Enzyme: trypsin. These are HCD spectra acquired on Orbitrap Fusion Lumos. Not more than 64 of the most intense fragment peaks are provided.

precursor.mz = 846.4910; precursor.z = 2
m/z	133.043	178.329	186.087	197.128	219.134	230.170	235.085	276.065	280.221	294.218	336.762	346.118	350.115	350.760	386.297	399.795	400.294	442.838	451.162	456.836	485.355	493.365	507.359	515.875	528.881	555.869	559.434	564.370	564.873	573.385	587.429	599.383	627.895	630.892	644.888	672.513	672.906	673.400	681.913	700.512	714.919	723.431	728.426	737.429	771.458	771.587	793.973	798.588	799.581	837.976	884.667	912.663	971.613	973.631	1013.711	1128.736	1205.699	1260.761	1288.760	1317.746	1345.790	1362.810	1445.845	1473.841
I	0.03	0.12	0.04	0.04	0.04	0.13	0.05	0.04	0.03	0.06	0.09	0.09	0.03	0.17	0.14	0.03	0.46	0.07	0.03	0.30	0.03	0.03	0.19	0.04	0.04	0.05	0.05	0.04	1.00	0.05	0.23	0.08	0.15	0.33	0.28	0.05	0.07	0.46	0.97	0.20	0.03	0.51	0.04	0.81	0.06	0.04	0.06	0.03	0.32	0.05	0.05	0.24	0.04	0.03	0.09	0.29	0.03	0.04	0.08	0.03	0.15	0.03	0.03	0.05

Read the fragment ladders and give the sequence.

Precursor at m/z 846.4910 and 2+, hence neutral mass 1690.967 Da.

With a proton (1.007) as the starting point, the b ladder from the N-terminus reads:
b1 587.429: +586.422 = K(+229.16) with the terminal +229.16
b2 700.512: +113.083 = L/I
b3 799.581: +99.069 = V
b4 912.663: +113.082 = L/I
b5 1013.711: +101.048 = T
b6 1128.736: +115.025 = D
b7 1288.760: +160.024 = C(+57.02)
b8 1345.790: +57.030 = G
b9 1473.841: +128.051 = Q
Mass difference, last b ion to MH+ minus H2O: 200.12 = a gap consistent with L/I + S, or T + V

Putting the steps together: (+229.16)-K(+229.16)LVLTDC(+57.02)GQ{200.12}. This is not a full sequence. L is written for L/I.

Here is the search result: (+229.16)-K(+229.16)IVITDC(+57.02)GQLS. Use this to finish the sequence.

LS weighs 200.116, for the gap of 200.12.
Total: 1690.969 Da calculated, 1690.967 Da from the precursor.

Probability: 99%
Peak identities: 219.134 [y2+] | 587.429 [b1+] | 700.512 [b2+] | 799.581 [b3+] | 912.663 [b4+] | 1013.711 [b5+] | 507.359 [b5++] | 1128.736 [b6+] | 564.873 [b6++] | 1288.760 [b7+] | 644.888 [b7++] | 1345.790 [b8+] | 673.400 [b8++] | 1473.841 [b9+] | 737.429 [b9++] | 793.973 [b10++] | 555.869 [b6-H2O++] | 728.426 [b9-H2O++] | 559.434 [a1+] | 672.513 [a2+] | 771.587 [a3+] | 884.667 [a4+] | 1445.845 [a9+] | 837.976 [p-NH3++] | 186.087 [internal-GQ] | 276.065 [internal-DC(+57.02)] | 346.118 [internal-C(+57.02)GQ] | 133.043 [imm. C(cam)] | 230.170 [intact tag]